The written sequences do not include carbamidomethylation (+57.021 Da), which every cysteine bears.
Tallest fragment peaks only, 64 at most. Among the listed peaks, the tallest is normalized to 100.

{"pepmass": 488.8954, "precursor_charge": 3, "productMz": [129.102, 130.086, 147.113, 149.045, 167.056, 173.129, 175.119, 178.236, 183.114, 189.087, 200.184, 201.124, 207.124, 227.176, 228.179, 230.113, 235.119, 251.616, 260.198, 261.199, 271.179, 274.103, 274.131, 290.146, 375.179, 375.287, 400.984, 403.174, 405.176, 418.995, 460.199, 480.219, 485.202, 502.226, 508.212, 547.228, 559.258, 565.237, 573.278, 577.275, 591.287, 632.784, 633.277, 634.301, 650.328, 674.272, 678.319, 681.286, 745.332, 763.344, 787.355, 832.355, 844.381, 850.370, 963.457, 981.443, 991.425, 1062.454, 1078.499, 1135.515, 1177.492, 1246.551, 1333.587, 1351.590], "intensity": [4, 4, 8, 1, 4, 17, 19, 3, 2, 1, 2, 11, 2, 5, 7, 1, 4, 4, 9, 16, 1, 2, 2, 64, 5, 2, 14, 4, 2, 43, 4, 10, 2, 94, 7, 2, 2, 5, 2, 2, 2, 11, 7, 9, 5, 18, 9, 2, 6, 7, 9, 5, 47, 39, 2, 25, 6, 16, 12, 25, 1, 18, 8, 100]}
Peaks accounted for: {"y1": 175.12, "y2": 290.15, "y3": 405.18, "y4": 502.23, "y4(2+)": 251.62, "y6": 674.27, "y7": 787.36, "y8": 844.38, "y9": 981.44, "y10": 1078.50, "y11": 1135.52, "y12(2+)": 632.78, "y13": 1351.59, "b2": 201.12, "b7": 678.32, "b10": 963.46, "y4-17": 485.20, "y11-18(2+)": 559.26, "y12-18": 1246.55, "y13-18": 1333.59, "b2-18": 183.11, "a2": 173.13, "a7": 650.33, "int(PH-28)": 207.12, "int(PH)": 235.12, "int(SEG)": 274.10, "int(PHGLGD)": 577.28}
Plausible peptides:
  LSEGPHGLGDPDDR 99%
Modifications: none
Share of listed intensity explained: 66%
Bond coverage: 12 of 13
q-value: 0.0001
Taxon: Trichoplusia ni
Neutral mass: 1463.664 Da
Order not fixed by the main ion series: G9-D10

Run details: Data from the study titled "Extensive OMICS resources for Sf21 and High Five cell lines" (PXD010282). Species listed for the study: Spodoptera frugiperda and Trichoplusia ni. Sample conditions: strain: High Five; material: cells; extract: tryptic peptides, high pH reversed-phase prefractionated; method: MaxQuant Andromeda peak list, HCD FTMS. Proteins were proteolysed with trypsin. Multiply charged fragments may be listed at their singly charged m/z, since the data were charge-deconvoluted.